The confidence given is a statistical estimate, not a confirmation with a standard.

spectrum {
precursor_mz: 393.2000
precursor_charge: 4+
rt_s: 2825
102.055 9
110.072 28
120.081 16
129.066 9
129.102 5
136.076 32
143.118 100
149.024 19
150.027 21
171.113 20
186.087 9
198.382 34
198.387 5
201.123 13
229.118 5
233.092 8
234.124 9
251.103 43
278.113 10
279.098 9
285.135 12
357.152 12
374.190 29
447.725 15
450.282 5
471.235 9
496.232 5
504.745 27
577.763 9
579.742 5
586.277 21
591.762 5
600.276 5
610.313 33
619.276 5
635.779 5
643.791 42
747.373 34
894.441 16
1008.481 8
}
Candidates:
#1 GLIDYNFHC[Carbamidomethyl]FRK, probability 0.99
Modified residues: carbamidomethylation on C9
Formula: C72H104N20O18S
Monoisotopic mass: 1568.7558 Da
Intensity explained: 76%
Bonds covered: 8 of 11
Stretches of unproven order: G1-L2, F10-K12
Assigned peaks:
* 110.07 = imm(H)
* 120.08 = imm(F)
* 129.10 = y1-H2O
* 136.08 = imm(Y)
* 143.12 = a2
* 171.11 = b2
* 201.12 = internal ID-CO
* 229.12 = internal ID
* 251.10 = internal DY-CO
* 278.11 = internal YN
* 279.10 = internal DY
* 285.14 = internal FH
* 374.19 = y5^2
* 447.73 = y6^2
* 450.28 = y3
* 496.23 = y7-NH3^2
* 504.75 = y7^2
* 577.76 = y8-NH3^2
* 586.28 = y8^2
* 610.31 = y4
* 643.79 = y9^2
* 747.37 = y5
* 894.44 = y6
* 1008.48 = y7

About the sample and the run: The analysed material came from Homo sapiens. Conditions of this sample: strain: HEK293; material: cells; fraction: 05. The proteins underwent trypsin digestion. How were the ions fragmented? By HCD.